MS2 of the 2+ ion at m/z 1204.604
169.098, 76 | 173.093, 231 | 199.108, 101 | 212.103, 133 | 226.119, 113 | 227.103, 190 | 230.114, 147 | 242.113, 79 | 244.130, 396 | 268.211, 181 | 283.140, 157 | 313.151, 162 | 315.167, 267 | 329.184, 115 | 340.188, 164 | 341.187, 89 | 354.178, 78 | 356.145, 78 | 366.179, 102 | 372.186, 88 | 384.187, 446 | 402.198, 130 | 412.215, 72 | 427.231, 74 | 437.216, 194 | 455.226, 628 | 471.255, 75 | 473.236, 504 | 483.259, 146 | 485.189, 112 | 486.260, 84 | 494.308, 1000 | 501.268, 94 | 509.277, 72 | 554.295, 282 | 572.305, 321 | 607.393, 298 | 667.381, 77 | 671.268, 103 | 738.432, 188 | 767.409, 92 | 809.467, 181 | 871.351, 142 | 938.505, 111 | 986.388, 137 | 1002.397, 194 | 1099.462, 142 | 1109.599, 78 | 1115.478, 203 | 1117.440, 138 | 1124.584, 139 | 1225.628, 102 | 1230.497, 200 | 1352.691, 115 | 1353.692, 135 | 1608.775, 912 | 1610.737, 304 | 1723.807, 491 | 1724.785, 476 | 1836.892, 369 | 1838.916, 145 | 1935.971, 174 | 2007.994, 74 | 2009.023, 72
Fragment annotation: 494.31 = y4; 1608.78 = y13; 455.23 = b6-H2O; 473.24 = b6; 1723.81 = y14; 384.19 = b5-H2O; 244.13 = b3; 1836.89 = y15; 572.31 = b7; 607.39 = y5; 554.30 = b7-H2O; 315.17 = b4; 173.09 = b2; 227.10 = int(PE); 738.43 = y6; 809.47 = y7; 268.21 = y2; 1935.97 = y16; 340.19 = int(LPE); 230.11 = int(AAS); 1124.58 = y9; 212.10 = int(AAS-H2O); 402.20 = b5; 329.18 = int(ASAV); 226.12 = b3-H2O; 485.19 = int(PEEE); 938.51 = y8; 671.27 = int(PEEEW); 199.11 = int(PE-CO); 356.15 = int(PEE); 667.38 = b8-H2O
Match: TAAASAVLDPEEEWEAMLPELK[Label:13C(6)15N(2)]
Match confidence: 90%
Theoretical neutral mass: 2407.1708 Da; Explained intensity: 66%; Species: Homo sapiens; Observed mass: 2407.193 Da; Stretches of unproven order: T1-A2, P10-E13, P19-E20, L21-K22

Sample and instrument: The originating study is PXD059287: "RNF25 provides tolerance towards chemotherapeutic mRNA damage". The biological material was derived from Homo sapiens. Recorded for this sample: strain: HAP1; material: cells; dose: 5 µM; time: 4 hours; extract: diGly (ubiquitin remnant) peptide enrichment. Digested with trypsin. Note that the data were acquired on Q Exactive Plus with HCD fragmentation.